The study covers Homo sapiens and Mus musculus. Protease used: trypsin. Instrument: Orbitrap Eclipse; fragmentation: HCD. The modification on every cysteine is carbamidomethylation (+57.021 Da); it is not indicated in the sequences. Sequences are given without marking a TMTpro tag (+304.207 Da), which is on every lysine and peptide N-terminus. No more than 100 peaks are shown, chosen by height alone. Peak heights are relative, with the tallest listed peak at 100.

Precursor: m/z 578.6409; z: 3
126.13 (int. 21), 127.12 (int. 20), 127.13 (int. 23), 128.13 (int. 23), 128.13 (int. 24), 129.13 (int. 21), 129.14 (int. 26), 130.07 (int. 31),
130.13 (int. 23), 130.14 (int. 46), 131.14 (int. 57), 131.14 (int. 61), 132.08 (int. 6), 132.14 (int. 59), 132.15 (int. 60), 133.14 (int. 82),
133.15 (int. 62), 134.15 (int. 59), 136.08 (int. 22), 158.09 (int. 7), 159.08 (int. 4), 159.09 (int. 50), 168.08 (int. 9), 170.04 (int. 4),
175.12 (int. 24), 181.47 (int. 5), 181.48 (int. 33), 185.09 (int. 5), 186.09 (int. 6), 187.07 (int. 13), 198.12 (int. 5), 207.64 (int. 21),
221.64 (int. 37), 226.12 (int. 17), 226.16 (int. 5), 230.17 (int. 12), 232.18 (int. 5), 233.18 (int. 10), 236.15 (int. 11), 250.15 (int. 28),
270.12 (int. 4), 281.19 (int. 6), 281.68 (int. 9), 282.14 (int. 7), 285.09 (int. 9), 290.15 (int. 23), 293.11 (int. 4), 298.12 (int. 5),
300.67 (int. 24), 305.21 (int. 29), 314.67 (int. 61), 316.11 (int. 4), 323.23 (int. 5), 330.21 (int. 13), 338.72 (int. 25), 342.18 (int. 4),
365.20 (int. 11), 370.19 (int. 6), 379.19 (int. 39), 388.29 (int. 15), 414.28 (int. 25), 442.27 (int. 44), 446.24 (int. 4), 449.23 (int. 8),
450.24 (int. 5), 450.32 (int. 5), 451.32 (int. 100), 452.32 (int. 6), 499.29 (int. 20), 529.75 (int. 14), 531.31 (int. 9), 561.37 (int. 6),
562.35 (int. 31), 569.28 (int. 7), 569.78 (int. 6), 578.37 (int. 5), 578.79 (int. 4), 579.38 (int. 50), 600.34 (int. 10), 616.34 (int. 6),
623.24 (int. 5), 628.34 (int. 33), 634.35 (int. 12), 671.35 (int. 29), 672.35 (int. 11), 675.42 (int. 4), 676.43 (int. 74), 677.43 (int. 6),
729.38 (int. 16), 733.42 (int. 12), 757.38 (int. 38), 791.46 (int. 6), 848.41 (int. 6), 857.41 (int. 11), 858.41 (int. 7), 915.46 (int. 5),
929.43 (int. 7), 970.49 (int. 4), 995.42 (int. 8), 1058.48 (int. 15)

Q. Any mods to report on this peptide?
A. No, nothing to report.

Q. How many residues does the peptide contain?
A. 9 residues long.

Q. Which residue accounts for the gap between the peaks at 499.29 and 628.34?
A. Between the peaks lies a gap of 129.05, matching glutamate (E), for which the residue mass is 129.04.

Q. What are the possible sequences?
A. HGEEWDPQK
Confidence: almost certain, 99%

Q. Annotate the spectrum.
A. 451.32 is y1 | 133.14 is reporter | 676.43 is y3 | 133.15 is reporter | 314.67 is b3(2+) | 131.14 is reporter | 132.15 is reporter | 132.14 is reporter | 134.15 is reporter | 131.14 is reporter | 159.09 is imm. W | 130.14 is reporter | 442.27 is b1 | 379.19 is b4(2+) | 757.38 is b4 | 221.64 is b1(2+) | 628.34 is b3 | 562.35 is y2-NH3 | 305.21 is tag ion | 250.15 is b2(2+) | 129.14 is reporter | 414.28 is a1 | 338.72 is y3(2+) | 128.13 is reporter | 127.13 is reporter | 130.13 is reporter | 128.13 is reporter | 129.13 is reporter | 126.13 is reporter | 499.29 is b2 | 127.12 is reporter | 226.12 is internal PQ | 729.38 is a4 | 1058.48 is b6 | 529.75 is b6(2+) | 187.07 is internal GE | 330.21 is y3-NH3(2+) | 600.34 is a3 | 281.68 is y2-NH3(2+) | 677.43 is y3 isotope | 791.46 is y4 | 370.19 is b4-H2O(2+) | 452.32 is y1 isotope | 561.37 is y2-H2O | 226.16 is y1(2+) | 198.12 is internal PQ-CO | 316.11 is internal GEE | 159.08 is internal GE-CO

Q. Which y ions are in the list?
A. y1, y3 and y4.

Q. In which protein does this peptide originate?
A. Sperm-associated antigen 7 (Spag7, Q7TNE3, Mus musculus), residues 123 to 131.

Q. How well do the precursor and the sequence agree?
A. The m/z should be 578.6416 in theory, so the error is -1.2 ppm.